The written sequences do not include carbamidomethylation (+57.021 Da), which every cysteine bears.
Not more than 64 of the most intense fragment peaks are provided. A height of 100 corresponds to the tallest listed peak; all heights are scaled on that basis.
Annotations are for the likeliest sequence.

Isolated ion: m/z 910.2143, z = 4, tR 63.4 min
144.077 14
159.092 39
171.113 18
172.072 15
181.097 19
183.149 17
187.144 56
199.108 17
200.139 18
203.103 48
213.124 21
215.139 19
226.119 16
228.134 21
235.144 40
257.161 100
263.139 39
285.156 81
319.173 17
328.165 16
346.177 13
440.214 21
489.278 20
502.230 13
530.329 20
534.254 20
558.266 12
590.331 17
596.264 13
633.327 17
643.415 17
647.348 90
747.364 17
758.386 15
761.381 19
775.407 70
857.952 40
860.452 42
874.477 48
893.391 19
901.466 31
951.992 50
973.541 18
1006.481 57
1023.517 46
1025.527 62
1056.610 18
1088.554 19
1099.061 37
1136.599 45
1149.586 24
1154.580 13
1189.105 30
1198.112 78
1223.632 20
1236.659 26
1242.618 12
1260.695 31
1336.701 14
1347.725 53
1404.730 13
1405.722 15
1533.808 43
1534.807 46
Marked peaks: no assignments
Likeliest peptide: none found
Precursor neutral mass: 3636.828 Da

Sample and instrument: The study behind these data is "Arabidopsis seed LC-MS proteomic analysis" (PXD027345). The sample analysed here came from Arabidopsis thaliana. Sample details: strain: Columbia-0; material: germinating seeds; genotype: wild type; extract: total protein, chloroform/methanol precipitation, tryptic digest. enzyme=trypsin. Mass spectrometer: Q Exactive HF. Fragmentation method: HCD.